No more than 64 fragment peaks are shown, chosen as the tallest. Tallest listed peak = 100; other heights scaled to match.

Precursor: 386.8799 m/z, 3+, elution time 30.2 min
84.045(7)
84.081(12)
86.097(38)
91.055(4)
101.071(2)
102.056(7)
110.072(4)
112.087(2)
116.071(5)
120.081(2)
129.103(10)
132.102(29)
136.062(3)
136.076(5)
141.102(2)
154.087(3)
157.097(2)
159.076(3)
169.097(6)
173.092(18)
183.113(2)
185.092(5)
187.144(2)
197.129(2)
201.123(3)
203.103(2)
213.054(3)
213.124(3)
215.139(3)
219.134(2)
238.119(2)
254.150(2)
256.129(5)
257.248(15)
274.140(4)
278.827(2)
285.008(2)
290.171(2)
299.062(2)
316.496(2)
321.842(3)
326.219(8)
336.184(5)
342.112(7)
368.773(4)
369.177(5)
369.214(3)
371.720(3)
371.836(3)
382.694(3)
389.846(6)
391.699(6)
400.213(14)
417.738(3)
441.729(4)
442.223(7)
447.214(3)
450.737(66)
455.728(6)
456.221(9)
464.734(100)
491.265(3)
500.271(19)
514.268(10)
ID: QERRTQEVL (0.95)
Modifications: none; Explained intensity: 45%; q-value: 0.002; Protein match: A-kinase anchor protein 12 (AKAP12, Q02952); Taxon: Homo sapiens; Measured neutral mass: 1157.618 Da; Order not shown by the fragments: Q1-T5
Annotation:
84.045(7) <E-H2O immonium>
84.081(12) <none>
86.097(38) <L/I immonium>
91.055(4) <none>
101.071(2) <a1>
102.056(7) <E immonium>
110.072(4) <none>
112.087(2) <R-NH3 immonium>
116.071(5) <none>
120.081(2) <none>
129.103(10) <none>
132.102(29) <y1>
136.062(3) <none>
136.076(5) <none>
141.102(2) <none>
154.087(3) <none>
157.097(2) <none>
159.076(3) <none>
169.097(6) <none>
173.092(18) <none>
183.113(2) <none>
185.092(5) <none>
187.144(2) <none>
197.129(2) <none>
201.123(3) <none>
203.103(2) <none>
213.054(3) <none>
213.124(3) <none>
215.139(3) <none>
219.134(2) <none>
238.119(2) <none>
254.150(2) <none>
256.129(5) <none>
257.248(15) <none>
274.140(4) <none>
278.827(2) <none>
285.008(2) <none>
290.171(2) <none>
299.062(2) <none>
316.496(2) <none>
321.842(3) <none>
326.219(8) <none>
336.184(5) <b5++>
342.112(7) <none>
368.773(4) <none>
369.177(5) <none>
369.214(3) <none>
371.720(3) <none>
371.836(3) <none>
382.694(3) <none>
389.846(6) <none>
391.699(6) <b6-NH3++>
400.213(14) <b6++>
417.738(3) <none>
441.729(4) <none>
442.223(7) <none>
447.214(3) <none>
450.737(66) <none>
455.728(6) <b7-H2O++>
456.221(9) <b7-NH3++>
464.734(100) <b7++>
491.265(3) <none>
500.271(19) <none>
514.268(10) <b8++>

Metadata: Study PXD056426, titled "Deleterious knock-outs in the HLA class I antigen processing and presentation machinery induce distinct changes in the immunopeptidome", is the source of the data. Organism of origin: Homo sapiens. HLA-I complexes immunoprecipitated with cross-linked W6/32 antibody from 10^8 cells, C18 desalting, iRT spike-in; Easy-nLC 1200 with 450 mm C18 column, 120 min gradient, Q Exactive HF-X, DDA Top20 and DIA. The sample: strain: HAP1; material: cultured cells; extract: HLA class I immunopeptides (W6/32 immunoprecipitation). Enzyme field: none; sample not digested. Fragmented by HCD.